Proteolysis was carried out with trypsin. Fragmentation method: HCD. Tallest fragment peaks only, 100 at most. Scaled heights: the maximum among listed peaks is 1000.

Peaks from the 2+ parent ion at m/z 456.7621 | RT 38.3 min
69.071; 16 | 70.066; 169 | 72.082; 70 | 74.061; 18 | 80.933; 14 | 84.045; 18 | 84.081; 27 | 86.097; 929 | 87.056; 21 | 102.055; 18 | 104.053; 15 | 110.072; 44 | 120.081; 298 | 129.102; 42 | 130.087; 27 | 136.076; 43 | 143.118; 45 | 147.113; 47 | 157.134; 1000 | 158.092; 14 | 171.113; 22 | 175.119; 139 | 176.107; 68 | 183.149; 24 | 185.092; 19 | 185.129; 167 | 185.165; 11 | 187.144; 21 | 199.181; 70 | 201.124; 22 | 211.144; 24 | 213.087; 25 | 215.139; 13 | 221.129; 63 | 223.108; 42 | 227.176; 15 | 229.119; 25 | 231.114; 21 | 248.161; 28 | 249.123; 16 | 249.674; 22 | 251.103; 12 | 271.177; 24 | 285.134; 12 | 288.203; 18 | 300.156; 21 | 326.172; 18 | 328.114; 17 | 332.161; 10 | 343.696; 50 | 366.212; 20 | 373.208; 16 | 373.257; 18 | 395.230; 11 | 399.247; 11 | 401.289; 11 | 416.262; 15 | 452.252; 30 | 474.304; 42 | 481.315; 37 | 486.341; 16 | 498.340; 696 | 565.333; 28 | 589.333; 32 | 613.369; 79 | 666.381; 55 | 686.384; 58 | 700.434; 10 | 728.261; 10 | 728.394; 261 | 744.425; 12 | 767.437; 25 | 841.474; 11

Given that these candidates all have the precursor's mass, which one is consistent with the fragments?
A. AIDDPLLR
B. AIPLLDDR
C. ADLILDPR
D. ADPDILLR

AIDDPLLR, labeled A.

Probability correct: 0.99
Marked peaks: {"y_1": 175.119, "y_2": 288.203, "y_3": 401.289, "y_4": 498.340, "y_4++": 249.674, "y_5": 613.369, "y_6": 728.394, "y_7": 841.474, "b_2": 185.129, "b_3": 300.156, "y_1-NH3": 158.092, "y_2-NH3": 271.177, "y_4-NH3": 481.315, "a_2": 157.134, "PL-CO internal": 183.149, "DP-CO internal": 185.092, "LL-CO internal": 199.181, "ID-CO internal": 201.124, "PL internal": 211.144, "DP internal": 213.087, "LL internal": 227.176, "ID internal": 229.119, "DPL internal": 326.172, "DDP internal": 328.114, "imm(P)": 70.066, "imm(L/I)": 86.097}